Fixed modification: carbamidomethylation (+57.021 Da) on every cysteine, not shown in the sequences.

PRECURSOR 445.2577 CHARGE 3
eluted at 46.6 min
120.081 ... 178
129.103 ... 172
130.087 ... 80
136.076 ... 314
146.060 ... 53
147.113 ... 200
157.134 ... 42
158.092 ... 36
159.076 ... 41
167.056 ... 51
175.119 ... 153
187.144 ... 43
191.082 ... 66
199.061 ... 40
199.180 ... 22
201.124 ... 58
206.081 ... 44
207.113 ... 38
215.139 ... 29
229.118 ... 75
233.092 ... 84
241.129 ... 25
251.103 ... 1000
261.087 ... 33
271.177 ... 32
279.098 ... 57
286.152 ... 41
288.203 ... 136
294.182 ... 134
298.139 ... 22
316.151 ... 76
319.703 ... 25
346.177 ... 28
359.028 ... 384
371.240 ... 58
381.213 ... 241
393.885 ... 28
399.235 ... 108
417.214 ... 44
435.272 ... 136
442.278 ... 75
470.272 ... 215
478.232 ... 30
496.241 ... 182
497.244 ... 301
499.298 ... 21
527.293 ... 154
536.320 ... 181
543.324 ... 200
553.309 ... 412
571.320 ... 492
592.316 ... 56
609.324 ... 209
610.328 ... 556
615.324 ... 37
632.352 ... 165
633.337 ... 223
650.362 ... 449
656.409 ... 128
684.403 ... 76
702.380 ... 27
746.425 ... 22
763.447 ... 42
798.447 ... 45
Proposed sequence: REIATINTFLR
Confidence: 99%
Theoretical neutral mass: 1332.7514 Da | Error: -0.1 ppm | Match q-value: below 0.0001 | Source protein: Large ribosomal subunit protein uL29 (rpmC, A0A0B7GXN8)
Annotated peaks:
- 571.320: b(5)
- 650.362: y(5)
- 553.309: b(5)-H2O
- 633.337: y(5)-NH3
- 470.272: b(4)
- 543.324: a(5)
- 536.320: y(4)
- 120.081: imm F
- 632.352: y(5)-H2O
- 175.119: y(1)
- 435.272: y(3)
- 288.203: y(2)
- 656.409: a(6)
- 399.235: b(3)
- 684.403: b(6)
- 442.278: a(4)
- 371.240: a(3)
- 798.447: b(7)
- 763.447: y(6)
- 286.152: b(2)
- 158.092: y(1)-NH3
- 271.177: y(2)-NH3
- 746.425: y(6)-NH3

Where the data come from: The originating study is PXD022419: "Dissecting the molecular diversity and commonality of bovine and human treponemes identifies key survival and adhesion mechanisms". Sample details: organism: Treponema phagedenis; material: cell pellet. Proteins were proteolysed with trypsin. The instrument was Q Exactive.